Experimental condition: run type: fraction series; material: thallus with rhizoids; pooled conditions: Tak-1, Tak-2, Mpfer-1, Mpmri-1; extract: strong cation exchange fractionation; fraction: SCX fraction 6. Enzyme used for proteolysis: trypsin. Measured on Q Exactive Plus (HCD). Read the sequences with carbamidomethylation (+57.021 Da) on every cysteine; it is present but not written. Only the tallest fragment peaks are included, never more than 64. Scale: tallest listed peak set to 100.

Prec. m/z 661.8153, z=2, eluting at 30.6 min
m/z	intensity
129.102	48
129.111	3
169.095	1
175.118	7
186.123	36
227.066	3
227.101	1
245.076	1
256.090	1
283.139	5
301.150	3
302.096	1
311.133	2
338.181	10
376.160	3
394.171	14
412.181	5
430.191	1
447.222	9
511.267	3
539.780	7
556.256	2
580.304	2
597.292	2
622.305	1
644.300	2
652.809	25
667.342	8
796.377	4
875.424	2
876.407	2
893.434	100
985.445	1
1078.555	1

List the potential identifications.
EDGKPESLEYR, probability 99%

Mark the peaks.
y7+ 893.43
internal GK 186.12
parent-H2O++ 652.81
y2+ 338.18
y7++ 447.22
y5+ 667.34
y9++ 539.78
y1+ 175.12
b4-H2O+ 412.18
y6+ 796.38
b2-H2O+ 227.07
internal DGK 301.15
y8++ 511.27
y10++ 597.29
y4+ 580.30
y7-NH3+ 876.41
internal PESLE 556.26
y7-H2O+ 875.42
b9+ 985.45
y9+ 1078.56
b4+ 430.19
b3+ 302.10
b2+ 245.08
internal PE 227.10